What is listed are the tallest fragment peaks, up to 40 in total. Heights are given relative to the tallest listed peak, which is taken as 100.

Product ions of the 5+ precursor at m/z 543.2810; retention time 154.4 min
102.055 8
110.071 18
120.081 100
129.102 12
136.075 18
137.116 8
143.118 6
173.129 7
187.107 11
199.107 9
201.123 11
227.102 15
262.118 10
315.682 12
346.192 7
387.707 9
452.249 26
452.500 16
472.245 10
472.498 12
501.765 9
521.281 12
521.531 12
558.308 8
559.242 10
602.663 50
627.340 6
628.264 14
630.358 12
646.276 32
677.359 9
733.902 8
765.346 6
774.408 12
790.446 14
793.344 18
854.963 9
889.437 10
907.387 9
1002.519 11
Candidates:
#1 ERDSASFNPELLTHILDGSPEKTR: 99%
Elemental formula: C116H186N34O41
Calculated mass: 2711.3515 Da
Share of listed intensity explained: 71%
From protein: Peroxisomal acyl-coenzyme A oxidase 1 (ACOX1, Q15067)
Residues: 8-31
Observed mass: 2711.369 Da
Order not fixed by the main ion series: E1-A5, T13-H14, G18-S19, P20-R24
Fragment annotation: a1+ (102.055), imm H (110.071), imm F (120.081), int PE-CO (199.107), int PE (227.102), int FN (262.118), y5++ (315.682), y7++ (387.707), y9++ (501.765), y10++ (558.308), b5+ (559.242), y16+++ (602.663), b6-H2O+ (628.264), y5+ (630.358), b6+ (646.276), y12++ (677.359), y13++ (733.902), a7+ (765.346), y7+ (774.408), y14++ (790.446), b7+ (793.344), y15++ (854.963), y8+ (889.437), b8+ (907.387), y9+ (1002.519)

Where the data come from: Sample organism: Homo sapiens. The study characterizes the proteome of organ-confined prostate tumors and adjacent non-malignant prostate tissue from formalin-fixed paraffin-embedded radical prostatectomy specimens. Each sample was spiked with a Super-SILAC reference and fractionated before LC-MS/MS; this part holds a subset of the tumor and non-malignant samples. The sample: material: prostate tissue (FFPE radical prostatectomy); extract: whole cell protein extract, SAX fractionated; method: Super-SILAC spike-in reference, Q Exactive. Cleavage enzyme: trypsin. The data were collected using HCD fragmentation.